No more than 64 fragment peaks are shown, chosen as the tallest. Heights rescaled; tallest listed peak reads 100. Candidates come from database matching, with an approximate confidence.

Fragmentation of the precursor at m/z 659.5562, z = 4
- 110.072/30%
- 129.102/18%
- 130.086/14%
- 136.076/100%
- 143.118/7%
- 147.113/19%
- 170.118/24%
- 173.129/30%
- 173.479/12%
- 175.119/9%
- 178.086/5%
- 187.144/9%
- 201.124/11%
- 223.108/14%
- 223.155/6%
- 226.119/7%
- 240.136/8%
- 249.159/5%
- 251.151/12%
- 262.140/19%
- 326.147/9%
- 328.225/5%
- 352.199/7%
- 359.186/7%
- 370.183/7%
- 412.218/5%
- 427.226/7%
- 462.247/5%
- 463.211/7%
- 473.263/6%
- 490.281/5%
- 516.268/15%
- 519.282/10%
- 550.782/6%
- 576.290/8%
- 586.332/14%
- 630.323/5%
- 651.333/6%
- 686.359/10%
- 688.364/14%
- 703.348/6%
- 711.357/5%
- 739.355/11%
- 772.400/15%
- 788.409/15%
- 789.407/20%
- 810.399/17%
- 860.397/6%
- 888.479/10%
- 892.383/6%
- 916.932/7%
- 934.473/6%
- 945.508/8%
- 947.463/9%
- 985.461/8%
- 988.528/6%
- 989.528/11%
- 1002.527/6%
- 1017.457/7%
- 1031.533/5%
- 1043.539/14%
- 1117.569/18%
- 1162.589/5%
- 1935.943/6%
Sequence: YSTHLHLAEDC[Carbamidomethyl]M[Oxidation]K[hydroxyisobutyryl]HYQGTVDK
Posterior probability: 40%
Other candidates: anything else 60%
Measured neutral mass: 2634.196 Da
Assignments: 110.072 (imm(H)), 129.102 (y1-H2O), 130.086 (y1-NH3), 136.076 (imm(Y)), 147.113 (y1), 223.108 (a2), 262.140 (y2), 326.147 (int. STH), 352.199 (int. THL), 370.183 (b6^2+), 462.247 (b8^2+), 519.282 (y5), 711.357 (a6), 739.355 (b6), 810.399 (y7), 892.383 (y14^2+), 947.463 (y8), 985.461 (y16-CH4SO^2+), 1017.457 (y16^2+)

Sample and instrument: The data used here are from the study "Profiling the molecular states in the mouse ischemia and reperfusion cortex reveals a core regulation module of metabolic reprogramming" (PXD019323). The sample is from Mus musculus. Brain tissue lysed in 8 M urea, reduced, alkylated, trypsin digested; lactylpeptides enriched with pan anti-lactyllysine antibody beads; nanoLC (EASY-nLC 1000, 15 cm C18) on Q Exactive Plus, DDA top 12. The digesting enzyme was trypsin. Instrument: Q Exactive Plus, HCD.